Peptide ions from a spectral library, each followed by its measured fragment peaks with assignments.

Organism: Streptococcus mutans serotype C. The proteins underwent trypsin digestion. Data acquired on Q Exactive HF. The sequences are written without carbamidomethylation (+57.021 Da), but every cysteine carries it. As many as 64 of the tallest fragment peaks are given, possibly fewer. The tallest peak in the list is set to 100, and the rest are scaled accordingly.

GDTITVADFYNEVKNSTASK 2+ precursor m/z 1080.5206
159.11:11|173.13:41|187.14:21|201.12:39|
215.14:17|216.10:19|256.09:17 (b3-H2O)|274.10:51 (b3)|
302.13:16|303.65:50|303.69:52|305.18:13 (y3)|
341.18:13|369.17:11 (b4-H2O)|387.18:13 (b4)|416.22:14|
440.17:15|458.19:16|459.27:96|470.22:12 (b5-H2O)|
488.23:16 (b5)|551.28:12|607.31:18 (y6)|608.30:15|
735.39:37 (y7)|752.35:15|787.38:15 (y14++)|841.42:13|
887.92:13|928.48:63|929.48:100|1058.50:17|
1077.54:15 (y10)|1101.47:15|1102.48:18|1171.60:15|
1172.60:15|1201.55:20|1240.61:15 (y11)|1299.67:15|
1300.64:37|1312.58:16|1313.57:14|1329.59:42|
1387.67:40 (y12)|1442.67:41|1502.70:42 (y13)|1514.75:21|
1553.72:38 (b14)|1570.75:15|1573.75:89 (y14)|1574.72:61|
1643.78:13|1644.76:14|1672.80:21 (y15)|1773.82:44 (y16)
Confidence: highly likely